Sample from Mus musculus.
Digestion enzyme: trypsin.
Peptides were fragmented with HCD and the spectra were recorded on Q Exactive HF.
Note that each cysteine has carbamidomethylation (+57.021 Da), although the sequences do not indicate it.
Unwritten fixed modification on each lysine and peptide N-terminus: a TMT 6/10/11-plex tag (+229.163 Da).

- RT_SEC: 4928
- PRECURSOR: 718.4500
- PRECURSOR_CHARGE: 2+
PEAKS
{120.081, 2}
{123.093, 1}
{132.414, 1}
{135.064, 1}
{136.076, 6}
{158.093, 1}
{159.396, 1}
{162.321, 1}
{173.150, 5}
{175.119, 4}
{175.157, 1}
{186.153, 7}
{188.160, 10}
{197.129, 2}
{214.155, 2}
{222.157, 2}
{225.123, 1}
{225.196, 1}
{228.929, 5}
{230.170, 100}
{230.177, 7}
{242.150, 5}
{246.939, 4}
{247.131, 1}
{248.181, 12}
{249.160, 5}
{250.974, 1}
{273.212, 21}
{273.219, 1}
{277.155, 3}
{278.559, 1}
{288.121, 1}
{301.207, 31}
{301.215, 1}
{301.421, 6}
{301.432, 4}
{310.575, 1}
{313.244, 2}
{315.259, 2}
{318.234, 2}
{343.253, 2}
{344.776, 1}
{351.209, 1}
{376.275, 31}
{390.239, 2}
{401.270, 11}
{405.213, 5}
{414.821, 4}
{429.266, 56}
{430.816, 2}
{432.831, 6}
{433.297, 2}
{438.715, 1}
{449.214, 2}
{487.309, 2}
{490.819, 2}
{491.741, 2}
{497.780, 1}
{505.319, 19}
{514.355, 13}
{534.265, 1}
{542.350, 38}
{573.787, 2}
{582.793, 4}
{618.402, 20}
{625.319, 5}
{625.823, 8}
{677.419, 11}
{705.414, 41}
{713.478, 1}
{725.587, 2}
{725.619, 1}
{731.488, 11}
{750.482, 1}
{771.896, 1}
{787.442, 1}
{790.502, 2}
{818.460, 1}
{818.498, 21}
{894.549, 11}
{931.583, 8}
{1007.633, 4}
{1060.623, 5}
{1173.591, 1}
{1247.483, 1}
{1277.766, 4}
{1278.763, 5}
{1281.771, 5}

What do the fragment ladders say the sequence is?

For precursor m/z 718.4500 and charge 2+: neutral mass 1434.885 Da.

Start at 19.018 (water plus a proton) and follow the y series from the C-terminus:
y1 376.275: +357.257 = K(+229.16)
y2 505.319: +129.044 = E
y3 618.402: +113.083 = L/I
y4 731.488: +113.086 = L/I
y5 894.549: +163.061 = Y
y6 1007.633: +113.084 = L/I
The whole peptide (MH+) lies 428.26 above the last y ion, matching tentatively A + Q, after taking off the terminal +229.16, order unknown

Reading from the N-terminal end, the b series starts at a proton (1.007):
b1 301.207: +300.200 = A with the terminal +229.16
b2 429.266: +128.059 = Q
b3 542.350: +113.084 = L/I
b4 705.414: +163.064 = Y
b5 818.498: +113.084 = L/I
b6 931.583: +113.085 = L/I
b7 1060.623: +129.040 = E
From the final b ion to the full peptide (MH+, water subtracted): 357.26 = K(+229.16)

Assigned peptide AQLYLLEK, theoretical mass 1434.885 Da. Note that the steps do not separate L from I.

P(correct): 0.99
Marked peaks:
136.08 → immonium Y
214.16 → int QL-CO
230.17 → intact tag
242.15 → int QL
249.16 → int LY-CO
273.21 → a1
277.16 → int LY
301.21 → b1
376.28 → y1
390.24 → int LYL
401.27 → a2
405.21 → int QLY
429.27 → b2
487.31 → y2-H2O
505.32 → y2
514.36 → a3
542.35 → b3
618.40 → y3
677.42 → a4
705.41 → b4
713.48 → y4-H2O
731.49 → y4
790.50 → a5
818.50 → b5
894.55 → y5
931.58 → b6
1007.63 → y6
1060.62 → b7